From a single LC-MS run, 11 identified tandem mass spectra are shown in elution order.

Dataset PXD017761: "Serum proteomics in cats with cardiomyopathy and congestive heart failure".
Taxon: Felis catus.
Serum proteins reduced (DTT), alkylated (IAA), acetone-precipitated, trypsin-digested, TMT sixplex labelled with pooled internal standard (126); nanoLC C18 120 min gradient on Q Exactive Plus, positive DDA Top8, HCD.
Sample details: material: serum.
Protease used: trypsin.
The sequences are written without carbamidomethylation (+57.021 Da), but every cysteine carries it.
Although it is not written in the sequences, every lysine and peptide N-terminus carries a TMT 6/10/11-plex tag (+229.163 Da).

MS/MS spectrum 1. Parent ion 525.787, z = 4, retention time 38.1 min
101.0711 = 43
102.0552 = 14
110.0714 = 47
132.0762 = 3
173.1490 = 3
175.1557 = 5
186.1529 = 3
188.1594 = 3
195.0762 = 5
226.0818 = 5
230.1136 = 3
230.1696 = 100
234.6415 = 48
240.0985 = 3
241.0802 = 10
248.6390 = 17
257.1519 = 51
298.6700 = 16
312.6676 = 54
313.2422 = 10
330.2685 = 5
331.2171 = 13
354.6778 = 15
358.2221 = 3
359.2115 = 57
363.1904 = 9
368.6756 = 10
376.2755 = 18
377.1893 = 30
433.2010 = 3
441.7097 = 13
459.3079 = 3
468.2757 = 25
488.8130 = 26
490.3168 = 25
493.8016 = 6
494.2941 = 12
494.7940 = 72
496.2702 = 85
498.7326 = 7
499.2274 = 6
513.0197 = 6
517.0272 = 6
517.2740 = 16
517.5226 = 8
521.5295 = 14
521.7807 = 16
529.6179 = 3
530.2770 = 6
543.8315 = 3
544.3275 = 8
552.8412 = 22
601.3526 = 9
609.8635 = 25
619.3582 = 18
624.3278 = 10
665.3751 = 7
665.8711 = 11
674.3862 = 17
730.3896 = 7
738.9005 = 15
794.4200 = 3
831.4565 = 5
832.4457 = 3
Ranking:
- EHQEENQKENK (high)
Theoretical neutral mass: 2099.1216 Da
Peak assignments: Imm-Q 101.0711, Imm-E 102.0552, Imm-H 110.0714, cleaved tag 230.1696, b_2++ 248.6390, b_3++ 312.6676, a_1 331.2171, b_1 359.2115, b_4-NH3++ 368.6756, y_1 376.2755, b_4++ 377.1893, b_5-NH3++ 433.2010, b_5++ 441.7097, a_2 468.2757, y_4++ 488.8130, y_2 490.3168, b_2 496.2702, b_6++ 498.7326, p-NH3++++ 521.5295, p-NH3++++ M+1 521.7807, y_5-H2O++ 543.8315, y_5-NH3++ 544.3275, y_5++ 552.8412, y_3-H2O 601.3526, y_6++ 609.8635, y_3 619.3582, b_3 624.3278, y_7-H2O++ 665.3751, y_7-NH3++ 665.8711, y_7++ 674.3862, y_8-NH3++ 730.3896, y_8++ 738.9005, y_9-NH3++ 794.4200

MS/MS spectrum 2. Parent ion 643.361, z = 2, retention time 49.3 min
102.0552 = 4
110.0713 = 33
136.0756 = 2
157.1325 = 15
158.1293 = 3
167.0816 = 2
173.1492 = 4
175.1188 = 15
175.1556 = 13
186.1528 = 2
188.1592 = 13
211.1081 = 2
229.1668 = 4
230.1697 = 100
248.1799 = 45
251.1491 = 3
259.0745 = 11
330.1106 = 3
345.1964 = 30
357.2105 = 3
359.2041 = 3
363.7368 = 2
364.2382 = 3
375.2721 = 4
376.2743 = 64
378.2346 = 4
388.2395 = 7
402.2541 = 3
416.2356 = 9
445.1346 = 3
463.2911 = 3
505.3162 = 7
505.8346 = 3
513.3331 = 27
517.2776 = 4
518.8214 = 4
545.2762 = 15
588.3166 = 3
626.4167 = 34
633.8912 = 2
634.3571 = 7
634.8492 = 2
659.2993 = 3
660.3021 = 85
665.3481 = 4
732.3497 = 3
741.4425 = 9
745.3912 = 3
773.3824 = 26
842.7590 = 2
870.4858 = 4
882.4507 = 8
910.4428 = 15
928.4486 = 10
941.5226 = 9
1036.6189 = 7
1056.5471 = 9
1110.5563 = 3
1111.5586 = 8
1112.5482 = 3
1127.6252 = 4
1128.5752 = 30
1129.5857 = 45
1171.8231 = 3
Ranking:
- DAEDLHK (high)
Theoretical neutral mass: 1284.7080 Da
Peak assignments: Imm-E 102.0552, Imm-H 110.0713, cleaved tag 230.1697, int LH 251.1491, b_1 345.1964, y_1 376.2743, a_2 388.2395, b_2 416.2356, y_2 513.3331, a_3 517.2776, b_3 545.2762, y_3 626.4167, p-H2O++ 634.3571, p-NH3++ 634.8492, b_4 660.3021, y_4 741.4425, a_5 745.3912, b_5 773.3824, y_5 870.4858, a_6 882.4507, b_6 910.4428, y_6 941.5226

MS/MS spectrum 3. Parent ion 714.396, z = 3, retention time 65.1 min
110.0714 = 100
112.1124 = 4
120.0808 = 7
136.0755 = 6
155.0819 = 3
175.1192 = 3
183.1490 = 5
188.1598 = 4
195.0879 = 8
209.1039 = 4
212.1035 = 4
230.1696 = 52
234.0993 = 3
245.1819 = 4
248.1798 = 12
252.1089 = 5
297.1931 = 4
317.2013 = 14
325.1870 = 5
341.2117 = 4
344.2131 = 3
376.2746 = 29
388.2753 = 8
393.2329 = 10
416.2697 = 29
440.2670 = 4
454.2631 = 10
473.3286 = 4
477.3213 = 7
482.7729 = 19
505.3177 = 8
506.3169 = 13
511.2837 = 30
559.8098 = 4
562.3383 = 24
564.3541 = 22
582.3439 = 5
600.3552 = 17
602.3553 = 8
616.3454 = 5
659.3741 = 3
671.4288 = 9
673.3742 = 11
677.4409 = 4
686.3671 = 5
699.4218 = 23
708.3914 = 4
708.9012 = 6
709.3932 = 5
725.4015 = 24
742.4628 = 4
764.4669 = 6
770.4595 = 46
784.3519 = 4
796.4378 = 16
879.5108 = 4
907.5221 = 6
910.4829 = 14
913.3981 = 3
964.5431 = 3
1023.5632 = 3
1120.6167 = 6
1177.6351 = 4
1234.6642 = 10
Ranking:
- SVPSVAHGGPLNAYGEK (high)
Theoretical neutral mass: 2140.1682 Da
Peak assignments: Imm-H 110.0714, Imm-Y 136.0755, int GP 155.0819, int HG 195.0879, int AH 209.1039, int GGP 212.1035, cleaved tag 230.1696, int HGG 252.1089, b_1 317.2013, int PLN 325.1870, y_1 376.2746, a_2 388.2753, b_2 416.2697, b_7++ 454.2631, b_8++ 482.7729, y_2 505.3177, b_9++ 511.2837, b_10++ 559.8098, y_3 562.3383, b_4-H2O 582.3439, b_4 600.3552, a_5 671.4288, b_12++ 673.3742, y_11++ 686.3671, b_5 699.4218, p-H2O+++ 708.3914, y_4 725.4015, a_6 742.4628, b_6 770.4595, y_5 796.4378, b_7 907.5221, y_6 910.4829, b_8 964.5431, y_7 1023.5632, y_8 1120.6167, y_9 1177.6351, y_10 1234.6642

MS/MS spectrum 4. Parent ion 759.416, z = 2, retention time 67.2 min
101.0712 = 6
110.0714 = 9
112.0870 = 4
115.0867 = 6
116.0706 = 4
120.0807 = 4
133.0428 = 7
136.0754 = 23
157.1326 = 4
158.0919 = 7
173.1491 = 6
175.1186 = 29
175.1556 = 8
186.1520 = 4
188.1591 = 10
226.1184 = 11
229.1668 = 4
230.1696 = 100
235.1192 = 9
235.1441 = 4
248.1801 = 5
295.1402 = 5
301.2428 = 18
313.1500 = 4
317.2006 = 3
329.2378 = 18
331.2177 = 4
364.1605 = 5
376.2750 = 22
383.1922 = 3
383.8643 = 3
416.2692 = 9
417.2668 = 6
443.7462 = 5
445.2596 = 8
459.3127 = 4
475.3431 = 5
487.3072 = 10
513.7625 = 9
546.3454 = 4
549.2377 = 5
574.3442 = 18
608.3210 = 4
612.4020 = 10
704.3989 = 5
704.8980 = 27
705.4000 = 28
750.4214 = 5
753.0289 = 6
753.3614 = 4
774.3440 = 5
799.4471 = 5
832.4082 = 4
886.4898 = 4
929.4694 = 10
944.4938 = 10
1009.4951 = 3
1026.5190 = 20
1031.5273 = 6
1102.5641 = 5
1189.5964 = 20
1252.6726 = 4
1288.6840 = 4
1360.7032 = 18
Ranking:
- VSASPQSLCALR (high)
Theoretical neutral mass: 1516.8235 Da
Peak assignments: Imm-Q 101.0712, Imm-R-NH3 112.0870, Imm-C(cam) 133.0428, y_1-NH3 158.0919, y_1 175.1186, cleaved tag 230.1696, int SPQ-H2O 295.1402, a_1 301.2428, int SPQ 313.1500, b_1 329.2378, b_2 416.2692, a_3 459.3127, b_3 487.3072, a_4 546.3454, b_4 574.3442, b_6 799.4471, y_8 944.4938, y_9 1031.5273, y_10 1102.5641, y_11 1189.5964

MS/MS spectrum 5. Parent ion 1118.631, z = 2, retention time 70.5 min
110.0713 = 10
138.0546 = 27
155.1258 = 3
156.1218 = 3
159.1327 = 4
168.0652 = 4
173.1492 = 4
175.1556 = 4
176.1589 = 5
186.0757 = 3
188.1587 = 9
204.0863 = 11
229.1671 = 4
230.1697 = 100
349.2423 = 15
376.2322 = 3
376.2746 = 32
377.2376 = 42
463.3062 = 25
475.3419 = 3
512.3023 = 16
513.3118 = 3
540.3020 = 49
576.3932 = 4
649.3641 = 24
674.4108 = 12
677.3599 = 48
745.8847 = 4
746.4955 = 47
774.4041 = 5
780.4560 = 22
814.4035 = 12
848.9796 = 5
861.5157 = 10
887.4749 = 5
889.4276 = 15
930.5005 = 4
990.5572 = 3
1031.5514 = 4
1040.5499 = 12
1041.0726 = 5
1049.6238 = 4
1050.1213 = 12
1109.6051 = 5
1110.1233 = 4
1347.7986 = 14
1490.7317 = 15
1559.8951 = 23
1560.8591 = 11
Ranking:
- FYHPDKEDGLLSK (high)
Theoretical neutral mass: 2235.2508 Da
Peak assignments: Imm-H 110.0713, cleaved tag 230.1697, a_1 349.2423, y_1 376.2746, b_1 377.2376, y_2 463.3062, a_2 512.3023, b_2 540.3020, y_3 576.3932, a_3 649.3641, y_8++ 674.4108, b_3 677.3599, b_8++ 745.8847, y_5 746.4955, b_4 774.4041, y_10++ 780.4560, y_11++ 848.9796, y_6 861.5157, b_11++ 887.4749, b_5 889.4276, y_12++ 930.5005, y_7 990.5572, p-H2O++ 1109.6051, p-NH3++ 1110.1233, y_8 1347.7986, b_8 1490.7317, y_10 1559.8951

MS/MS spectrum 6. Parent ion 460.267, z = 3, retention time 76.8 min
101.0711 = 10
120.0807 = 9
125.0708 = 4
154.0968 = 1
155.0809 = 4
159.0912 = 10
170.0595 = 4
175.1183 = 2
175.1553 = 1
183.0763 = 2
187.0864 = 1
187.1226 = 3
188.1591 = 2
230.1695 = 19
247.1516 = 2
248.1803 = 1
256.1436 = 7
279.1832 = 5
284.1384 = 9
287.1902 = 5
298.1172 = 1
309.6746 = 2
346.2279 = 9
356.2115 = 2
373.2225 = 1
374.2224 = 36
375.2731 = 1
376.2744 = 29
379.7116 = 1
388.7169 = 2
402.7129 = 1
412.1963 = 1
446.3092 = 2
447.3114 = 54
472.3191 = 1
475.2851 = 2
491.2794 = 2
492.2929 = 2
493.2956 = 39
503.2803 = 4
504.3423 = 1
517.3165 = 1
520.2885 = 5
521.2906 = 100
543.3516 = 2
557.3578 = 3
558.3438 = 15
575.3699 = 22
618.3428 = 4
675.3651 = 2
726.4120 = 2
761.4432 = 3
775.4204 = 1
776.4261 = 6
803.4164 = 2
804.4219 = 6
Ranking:
- GSFPWQAK (high)
Theoretical neutral mass: 1377.7811 Da
Peak assignments: Imm-Q 101.0711, Imm-F 120.0807, Imm-W 159.0912, cleaved tag 230.1695, int PW-CO 256.1436, int PW 284.1384, b_1 287.1902, a_2 346.2279, b_2-H2O 356.2115, b_2 374.2224, y_1 376.2744, int PWQ 412.1963, y_2 447.3114, a_3 493.2956, b_3 521.2906, y_3-H2O 557.3578, y_3-NH3 558.3438, y_3 575.3699, b_4 618.3428, y_4 761.4432, a_5 776.4261, b_5 804.4219

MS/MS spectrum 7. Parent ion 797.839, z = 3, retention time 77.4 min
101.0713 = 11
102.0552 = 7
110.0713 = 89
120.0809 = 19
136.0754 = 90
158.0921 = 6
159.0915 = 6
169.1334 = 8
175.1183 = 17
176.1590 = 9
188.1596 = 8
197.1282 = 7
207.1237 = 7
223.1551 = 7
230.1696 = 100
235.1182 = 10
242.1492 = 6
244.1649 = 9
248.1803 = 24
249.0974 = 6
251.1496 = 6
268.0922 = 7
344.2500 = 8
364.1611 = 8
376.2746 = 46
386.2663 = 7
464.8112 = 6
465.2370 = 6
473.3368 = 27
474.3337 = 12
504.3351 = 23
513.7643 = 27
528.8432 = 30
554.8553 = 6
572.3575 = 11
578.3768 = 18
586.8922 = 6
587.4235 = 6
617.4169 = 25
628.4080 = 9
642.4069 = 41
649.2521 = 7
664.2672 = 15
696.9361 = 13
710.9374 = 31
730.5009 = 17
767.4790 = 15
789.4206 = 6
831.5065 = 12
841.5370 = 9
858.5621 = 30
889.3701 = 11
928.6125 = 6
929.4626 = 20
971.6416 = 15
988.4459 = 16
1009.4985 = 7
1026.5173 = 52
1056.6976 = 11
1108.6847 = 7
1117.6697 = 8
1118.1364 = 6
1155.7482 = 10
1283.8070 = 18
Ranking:
- KVLEQVQHIQLLQK (high)
Theoretical neutral mass: 2390.4982 Da
Peak assignments: Imm-Q 101.0713, Imm-E 102.0552, Imm-H 110.0713, int HI-CO 223.1551, cleaved tag 230.1696, int IQ 242.1492, int HI 251.1496, y_1 376.2746, b_4++ 464.8112, y_2 504.3351, b_5++ 528.8432, y_7++ 554.8553, b_6++ 578.3768, b_1 587.4235, y_3 617.4169, b_7++ 642.4069, b_8++ 710.9374, y_4 730.5009, b_9++ 767.4790, b_10++ 831.5065, y_5-NH3 841.5370, y_5 858.5621, b_4 928.6125, y_6 971.6416, b_6 1155.7482, b_7 1283.8070

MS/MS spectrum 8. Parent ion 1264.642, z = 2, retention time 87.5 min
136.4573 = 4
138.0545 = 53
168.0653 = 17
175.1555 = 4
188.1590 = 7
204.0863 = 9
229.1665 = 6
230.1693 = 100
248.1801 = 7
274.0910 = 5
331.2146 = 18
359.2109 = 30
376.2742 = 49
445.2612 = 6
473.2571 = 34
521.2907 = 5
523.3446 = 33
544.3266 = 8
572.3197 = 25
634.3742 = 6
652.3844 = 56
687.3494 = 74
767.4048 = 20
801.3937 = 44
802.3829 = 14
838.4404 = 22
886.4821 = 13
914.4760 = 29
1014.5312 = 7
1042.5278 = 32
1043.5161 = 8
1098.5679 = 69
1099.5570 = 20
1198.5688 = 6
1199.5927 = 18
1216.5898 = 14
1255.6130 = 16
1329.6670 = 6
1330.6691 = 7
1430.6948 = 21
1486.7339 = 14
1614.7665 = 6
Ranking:
- ENVDNLQSSLTPYADEFK (high)
Theoretical neutral mass: 2527.2848 Da
Peak assignments: cleaved tag 230.1693, a_1 331.2146, b_1 359.2109, y_1 376.2742, a_2 445.2612, b_2 473.2571, y_2 523.3446, a_3 544.3266, b_3 572.3197, y_3-H2O 634.3742, y_3 652.3844, b_4 687.3494, y_4 767.4048, b_5 801.3937, y_5 838.4404, a_6 886.4821, b_6 914.4760, a_7 1014.5312, b_7 1042.5278, y_7 1098.5679, b_9-H2O 1198.5688, y_8 1199.5927, b_9 1216.5898, p-H2O++ 1255.6130, b_10 1329.6670, b_10 M+1 1330.6691, y_11 1486.7339

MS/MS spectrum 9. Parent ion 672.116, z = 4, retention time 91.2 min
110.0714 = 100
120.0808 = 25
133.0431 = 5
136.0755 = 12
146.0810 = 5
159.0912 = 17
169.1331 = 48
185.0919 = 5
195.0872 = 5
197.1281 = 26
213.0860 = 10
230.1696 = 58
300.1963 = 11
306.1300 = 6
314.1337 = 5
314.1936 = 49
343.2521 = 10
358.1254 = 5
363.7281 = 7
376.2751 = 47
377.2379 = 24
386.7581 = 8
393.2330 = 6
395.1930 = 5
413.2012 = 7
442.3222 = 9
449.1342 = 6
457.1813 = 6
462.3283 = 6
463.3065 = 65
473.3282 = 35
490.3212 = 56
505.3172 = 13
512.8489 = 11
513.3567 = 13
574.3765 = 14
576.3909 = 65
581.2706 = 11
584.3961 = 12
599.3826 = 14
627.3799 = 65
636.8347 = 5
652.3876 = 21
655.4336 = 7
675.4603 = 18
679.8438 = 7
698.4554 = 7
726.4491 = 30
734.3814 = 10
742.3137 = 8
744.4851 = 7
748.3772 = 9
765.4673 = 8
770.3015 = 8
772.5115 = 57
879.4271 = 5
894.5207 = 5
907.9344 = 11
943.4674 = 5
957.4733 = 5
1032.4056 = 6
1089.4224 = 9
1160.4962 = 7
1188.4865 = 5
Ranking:
- FLHVPDTFDGHFDGVPVLSK (high)
Theoretical neutral mass: 2684.4368 Da
Peak assignments: Imm-H 110.0714, Imm-F 120.0808, int VP-CO 169.1331, int PD-CO 185.0919, int GH 195.0872, int VP 197.1281, int PD 213.0860, cleaved tag 230.1696, int PDT 314.1337, b_3++ 314.1936, b_4++ 363.7281, y_1 376.2751, b_1 377.2379, y_5++ 386.7581, int VPDT 413.2012, int FDGH 457.1813, a_2 462.3283, y_2 463.3065, b_2 490.3212, y_3 576.3909, a_3 599.3826, b_3 627.3799, y_4 675.4603, b_10++ 679.8438, a_4 698.4554, b_4 726.4491, b_11++ 748.3772, y_5 772.5115, b_13++ 879.4271, b_14++ 907.9344, b_15++ 957.4733

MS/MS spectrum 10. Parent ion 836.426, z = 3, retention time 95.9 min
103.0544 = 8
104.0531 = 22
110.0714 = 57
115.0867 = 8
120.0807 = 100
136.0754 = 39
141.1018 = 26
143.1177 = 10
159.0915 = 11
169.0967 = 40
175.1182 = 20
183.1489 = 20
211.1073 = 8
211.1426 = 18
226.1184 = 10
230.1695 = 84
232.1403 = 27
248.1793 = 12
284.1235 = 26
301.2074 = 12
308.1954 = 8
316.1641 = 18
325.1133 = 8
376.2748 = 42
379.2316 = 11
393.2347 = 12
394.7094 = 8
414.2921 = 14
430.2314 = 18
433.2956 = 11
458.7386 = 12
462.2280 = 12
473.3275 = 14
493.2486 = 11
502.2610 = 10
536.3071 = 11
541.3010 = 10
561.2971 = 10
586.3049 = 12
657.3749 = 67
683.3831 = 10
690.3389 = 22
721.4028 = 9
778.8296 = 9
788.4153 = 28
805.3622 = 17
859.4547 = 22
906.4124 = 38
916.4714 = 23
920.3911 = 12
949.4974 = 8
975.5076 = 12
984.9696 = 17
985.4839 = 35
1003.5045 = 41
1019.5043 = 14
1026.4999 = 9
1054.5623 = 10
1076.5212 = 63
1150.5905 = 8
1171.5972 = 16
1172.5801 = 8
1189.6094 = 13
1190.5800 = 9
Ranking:
- AIQDMAGSPAFLGITDEVTEGR (high)
Theoretical neutral mass: 2506.2576 Da
Peak assignments: Imm-M 104.0531, Imm-F 120.0807, int PA-CO 141.1018, int PA 169.0967, y_1 175.1182, cleaved tag 230.1695, y_2 232.1403, b_1 301.2074, int PAF 316.1641, b_2 414.2921, y_4 462.2280, y_5 561.2971, y_11-H2O++ 586.3049, b_4 657.3749, y_6 690.3389, b_5 788.4153, y_7 805.3622, b_6 859.4547, y_8 906.4124, b_7 916.4714, a_8 975.5076, b_8-H2O 985.4839, b_8 1003.5045, y_9 1019.5043, y_10 1076.5212, b_10 1171.5972, y_11-NH3 1172.5801, y_11 1189.6094

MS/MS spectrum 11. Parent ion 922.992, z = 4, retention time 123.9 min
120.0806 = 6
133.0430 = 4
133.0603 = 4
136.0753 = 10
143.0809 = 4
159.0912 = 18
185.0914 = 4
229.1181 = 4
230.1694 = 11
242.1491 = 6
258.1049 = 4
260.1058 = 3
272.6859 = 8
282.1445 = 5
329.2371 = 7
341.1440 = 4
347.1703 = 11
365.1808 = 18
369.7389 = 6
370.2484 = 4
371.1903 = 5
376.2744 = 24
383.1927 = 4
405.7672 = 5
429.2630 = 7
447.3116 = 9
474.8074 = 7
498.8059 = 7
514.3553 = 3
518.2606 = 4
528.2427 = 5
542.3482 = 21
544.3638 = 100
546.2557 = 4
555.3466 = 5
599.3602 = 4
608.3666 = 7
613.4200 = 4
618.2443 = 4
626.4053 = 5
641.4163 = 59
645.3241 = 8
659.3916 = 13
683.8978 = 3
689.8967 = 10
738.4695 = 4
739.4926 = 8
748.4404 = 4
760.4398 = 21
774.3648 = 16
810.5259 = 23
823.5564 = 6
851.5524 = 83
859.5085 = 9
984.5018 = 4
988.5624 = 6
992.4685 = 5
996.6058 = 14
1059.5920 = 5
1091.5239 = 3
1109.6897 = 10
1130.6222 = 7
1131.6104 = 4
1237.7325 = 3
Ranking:
- AQLVPLPPSTYVEFAVAATDCVAAEVTDPAK (fairly high)
Theoretical neutral mass: 3687.9475 Da
Peak assignments: Imm-F 120.0806, Imm-C(cam) 133.0430, Imm-Y 136.0753, int AA 143.0809, int PS 185.0914, int VE 229.1181, cleaved tag 230.1694, int QL 242.1491, int CV 260.1058, y_3++ 272.6859, int PPS 282.1445, int VAAE 371.1903, y_1 376.2744, int PPST 383.1927, b_2 429.2630, y_2 447.3116, a_3 514.3553, b_3 542.3482, y_3 544.3638, int PPSTY 546.2557, a_4 613.4200, b_4 641.4163, int PPSTYV 645.3241, y_4 659.3916, b_5 738.4695, y_5 760.4398, a_6 823.5564, b_6 851.5524, y_6 859.5085, y_8 1059.5920, y_9 1130.6222